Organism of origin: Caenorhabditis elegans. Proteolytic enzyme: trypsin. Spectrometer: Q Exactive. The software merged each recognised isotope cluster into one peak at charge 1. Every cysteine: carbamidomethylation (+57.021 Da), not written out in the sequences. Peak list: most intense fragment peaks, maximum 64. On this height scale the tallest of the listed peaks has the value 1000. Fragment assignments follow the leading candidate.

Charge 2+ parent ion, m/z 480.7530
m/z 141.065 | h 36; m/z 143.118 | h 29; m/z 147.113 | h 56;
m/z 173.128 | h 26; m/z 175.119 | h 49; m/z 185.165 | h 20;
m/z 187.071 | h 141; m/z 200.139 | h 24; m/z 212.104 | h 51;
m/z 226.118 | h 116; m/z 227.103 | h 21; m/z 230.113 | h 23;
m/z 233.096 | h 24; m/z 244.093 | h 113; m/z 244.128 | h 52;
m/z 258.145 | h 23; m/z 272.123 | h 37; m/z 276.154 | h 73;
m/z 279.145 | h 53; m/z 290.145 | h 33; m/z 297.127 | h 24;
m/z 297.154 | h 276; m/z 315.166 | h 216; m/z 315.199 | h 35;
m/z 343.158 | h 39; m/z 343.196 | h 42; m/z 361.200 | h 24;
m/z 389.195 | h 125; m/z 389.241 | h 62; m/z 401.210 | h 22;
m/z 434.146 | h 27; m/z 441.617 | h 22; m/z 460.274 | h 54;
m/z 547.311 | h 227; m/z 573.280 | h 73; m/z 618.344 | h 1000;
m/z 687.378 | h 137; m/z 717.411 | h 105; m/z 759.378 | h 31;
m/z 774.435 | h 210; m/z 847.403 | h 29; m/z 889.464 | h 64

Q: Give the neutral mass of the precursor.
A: Computed: 959.491 Da. Method: (m/z − 1.00728) × 2.

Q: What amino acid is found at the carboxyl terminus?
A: K, lysine.

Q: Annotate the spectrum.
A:
- y(1), 147.113
- b(2), 187.071
- ASA-H2O internal, 212.104
- ASA internal, 230.113
- b(3), 244.093
- y(2)-H2O, 258.145
- N[Deamidated]GV internal, 272.123
- y(2), 276.154
- a(4), 315.166
- b(4), 343.158
- ASAL internal, 343.196
- y(3), 389.241
- y(4), 460.274
- y(5), 547.311
- y(6), 618.344
- y(7), 717.411
- y(8), 774.435
- y(9), 889.464

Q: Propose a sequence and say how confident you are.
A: AN[Deamidated]GVASALEK, 99%

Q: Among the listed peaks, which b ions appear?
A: b2, b3 and b4.